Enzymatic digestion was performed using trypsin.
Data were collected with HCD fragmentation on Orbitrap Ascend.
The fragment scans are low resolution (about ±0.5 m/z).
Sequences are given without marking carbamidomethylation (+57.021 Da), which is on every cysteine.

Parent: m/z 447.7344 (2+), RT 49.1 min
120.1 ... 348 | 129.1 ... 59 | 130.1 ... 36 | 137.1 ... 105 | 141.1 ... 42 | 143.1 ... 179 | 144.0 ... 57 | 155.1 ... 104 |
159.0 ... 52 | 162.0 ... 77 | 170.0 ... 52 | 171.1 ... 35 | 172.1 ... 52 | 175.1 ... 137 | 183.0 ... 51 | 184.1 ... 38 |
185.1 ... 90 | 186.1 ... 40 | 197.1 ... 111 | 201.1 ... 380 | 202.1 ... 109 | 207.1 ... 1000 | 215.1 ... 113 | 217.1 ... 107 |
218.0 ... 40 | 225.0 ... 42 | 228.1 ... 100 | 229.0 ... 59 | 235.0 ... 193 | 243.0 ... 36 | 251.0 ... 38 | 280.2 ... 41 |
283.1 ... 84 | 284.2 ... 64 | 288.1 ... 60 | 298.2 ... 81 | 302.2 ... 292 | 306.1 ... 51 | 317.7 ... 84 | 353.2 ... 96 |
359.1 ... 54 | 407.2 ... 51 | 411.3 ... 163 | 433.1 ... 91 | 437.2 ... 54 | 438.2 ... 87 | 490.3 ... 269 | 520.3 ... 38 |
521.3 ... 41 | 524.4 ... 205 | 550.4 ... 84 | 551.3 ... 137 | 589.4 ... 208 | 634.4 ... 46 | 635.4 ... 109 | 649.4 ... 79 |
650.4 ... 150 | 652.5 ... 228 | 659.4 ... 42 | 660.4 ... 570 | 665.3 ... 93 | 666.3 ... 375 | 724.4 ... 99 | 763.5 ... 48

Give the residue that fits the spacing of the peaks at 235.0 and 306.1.
Between the peaks lies a gap of 71.1, matching alanine (A), for which the residue mass is 71.0.

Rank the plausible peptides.
1. SFAVGMFK[+8.0142] (99%)

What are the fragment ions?
120.1: imm F, 137.1: y1-H2O, 155.1: y1, 207.1: a2, 217.1: b2-H2O, 235.0: b2, 288.1: b3-H2O, 302.2: y2, 306.1: b3, 433.1: y3, 490.3: y4, 589.4: y5, 660.4: y6

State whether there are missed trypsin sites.
Missed cleavages: none.

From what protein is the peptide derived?
Very long-chain specific acyl-CoA dehydrogenase, mitochondrial (ACADVL, P49748), residues 72 to 79.